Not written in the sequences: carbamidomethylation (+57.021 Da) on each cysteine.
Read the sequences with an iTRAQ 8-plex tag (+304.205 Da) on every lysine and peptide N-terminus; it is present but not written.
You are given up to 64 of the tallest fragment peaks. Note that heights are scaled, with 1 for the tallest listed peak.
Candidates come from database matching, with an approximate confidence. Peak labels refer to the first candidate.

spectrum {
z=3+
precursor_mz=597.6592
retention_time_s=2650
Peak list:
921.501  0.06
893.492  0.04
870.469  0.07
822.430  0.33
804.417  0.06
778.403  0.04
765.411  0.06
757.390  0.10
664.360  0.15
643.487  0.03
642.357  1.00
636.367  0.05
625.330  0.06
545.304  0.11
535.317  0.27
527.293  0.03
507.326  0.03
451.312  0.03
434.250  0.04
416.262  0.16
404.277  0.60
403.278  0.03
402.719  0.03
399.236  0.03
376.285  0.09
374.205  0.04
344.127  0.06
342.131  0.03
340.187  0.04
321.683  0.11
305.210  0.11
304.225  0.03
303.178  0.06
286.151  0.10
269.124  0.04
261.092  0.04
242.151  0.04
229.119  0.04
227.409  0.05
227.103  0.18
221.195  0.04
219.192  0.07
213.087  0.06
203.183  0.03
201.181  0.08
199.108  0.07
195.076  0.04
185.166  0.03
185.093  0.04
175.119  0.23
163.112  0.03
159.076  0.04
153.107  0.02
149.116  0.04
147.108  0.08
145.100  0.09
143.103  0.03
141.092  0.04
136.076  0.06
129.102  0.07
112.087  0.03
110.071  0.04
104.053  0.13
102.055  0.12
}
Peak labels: {"175.119": "y1", "303.178": "y2", "416.262": "y3", "545.304": "y4", "642.357": "y5", "321.683": "y5(2+)", "757.390": "y6", "870.469": "y7", "404.277": "b1", "535.317": "b2", "664.360": "b3", "765.411": "b4", "822.430": "b5", "921.501": "b6", "286.151": "y2-17", "399.236": "y3-17", "527.293": "y4-18", "625.330": "y5-17", "804.417": "b5-18", "376.285": "a1", "507.326": "a2", "636.367": "a3", "159.076": "int. TG", "185.093": "int. DP-28", "199.108": "int. PE-28", "213.087": "int. DP", "227.103": "int. PE", "229.119": "int. ID", "242.151": "int. IQ", "261.092": "int. ME", "340.187": "int. PEI", "342.131": "int. DPE", "102.055": "immonium E", "104.053": "immonium M", "112.087": "immonium R-17"}
Likeliest peptide: VMETGVIDPEIQR
How sure: 99%
Explained intensity: 77%
Bonds covered: 12 of 12
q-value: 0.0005
Residues whose order the peaks leave open: none

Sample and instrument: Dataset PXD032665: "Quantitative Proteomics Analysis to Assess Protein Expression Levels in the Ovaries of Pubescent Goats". The analysed material came from Capra hircus. enzyme=trypsin. Tandem mass spectra were obtained on Q Exactive HF.